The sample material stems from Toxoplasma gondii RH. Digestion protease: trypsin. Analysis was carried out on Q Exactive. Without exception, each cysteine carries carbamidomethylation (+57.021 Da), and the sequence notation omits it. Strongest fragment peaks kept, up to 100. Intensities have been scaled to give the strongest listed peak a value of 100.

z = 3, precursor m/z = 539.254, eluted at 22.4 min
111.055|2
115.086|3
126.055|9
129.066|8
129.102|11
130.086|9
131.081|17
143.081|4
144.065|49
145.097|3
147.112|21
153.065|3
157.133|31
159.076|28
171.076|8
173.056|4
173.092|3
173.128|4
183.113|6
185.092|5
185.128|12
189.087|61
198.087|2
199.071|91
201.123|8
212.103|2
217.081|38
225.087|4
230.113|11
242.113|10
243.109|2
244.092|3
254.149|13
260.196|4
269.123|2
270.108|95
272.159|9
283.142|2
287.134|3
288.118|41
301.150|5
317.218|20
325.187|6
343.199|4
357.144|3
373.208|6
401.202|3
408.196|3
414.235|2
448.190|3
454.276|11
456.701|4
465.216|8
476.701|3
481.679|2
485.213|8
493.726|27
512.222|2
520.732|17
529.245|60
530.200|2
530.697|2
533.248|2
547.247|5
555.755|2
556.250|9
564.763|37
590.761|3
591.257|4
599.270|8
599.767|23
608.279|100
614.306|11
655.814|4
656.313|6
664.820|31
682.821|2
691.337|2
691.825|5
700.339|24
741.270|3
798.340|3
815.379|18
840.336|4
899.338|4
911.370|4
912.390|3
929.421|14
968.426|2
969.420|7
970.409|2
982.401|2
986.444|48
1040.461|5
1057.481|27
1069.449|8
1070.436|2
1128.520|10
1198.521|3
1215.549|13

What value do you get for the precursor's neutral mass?
A neutral mass of 1614.740 Da follows from (m/z − 1.00728) × 3.

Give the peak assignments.
int(AA-CO) = 115.086; int(AG) = 129.066; y1-H2O = 129.102; y1-NH3 = 130.086; int(SA-CO) = 131.081; int(AA) = 143.081; int(TA-CO) = 145.097; y1 = 147.112; int(AI-CO) = 157.133; int(SA) = 159.076; int(TA) = 173.092; int(IS-CO) = 173.128; int(IS-H2O) = 183.113; int(AI) = 185.128; a2 = 189.087; b2-H2O = 199.071; int(IS) = 201.123; int(SAA-H2O) = 212.103; b2 = 217.081; int(SAA) = 230.113; int(AGN) = 243.109; int(AIS-H2O) = 254.149; y2 = 260.196; b3-H2O = 270.108; int(AIS) = 272.159; int(SAAG) = 287.134; b3 = 288.118; y3 = 317.218; int(AISA) = 343.199; a4 = 373.208; b4 = 401.202; y7 2+ = 408.196; y4 = 454.276; y8-NH3 2+ = 456.701; y8 2+ = 465.216; y9-NH3 2+ = 485.213; y9 2+ = 493.726; y10-NH3 2+ = 520.732; y10 2+ = 529.245; precursor-H2O 3+ = 533.248; y11-H2O 2+ = 555.755; y11-NH3 2+ = 556.250; y11 2+ = 564.763; y12-H2O 2+ = 599.270; y12-NH3 2+ = 599.767; y12 2+ = 608.279; y5 = 614.306; y13-H2O 2+ = 655.814; y13-NH3 2+ = 656.313; y13 2+ = 664.820; y14-H2O 2+ = 691.337; y14-NH3 2+ = 691.825; y14 2+ = 700.339; y7 = 815.379; y8-NH3 = 912.390; y8 = 929.421; y9-H2O = 968.426; y9-NH3 = 969.420; y9 = 986.444; y10-NH3 = 1040.461; y10 = 1057.481; y11 = 1128.520; y12-NH3 = 1198.521; y12 = 1215.549

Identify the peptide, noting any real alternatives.
DTAISAAGNNSCHGIK
Confidence in the match: 0.99

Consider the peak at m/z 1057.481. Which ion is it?
m/z 1057.481 is assigned as y10, that is, the last 10 residues (AGNNSCHGIK), charge 1+.

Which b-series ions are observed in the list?
b2, b3 and b4.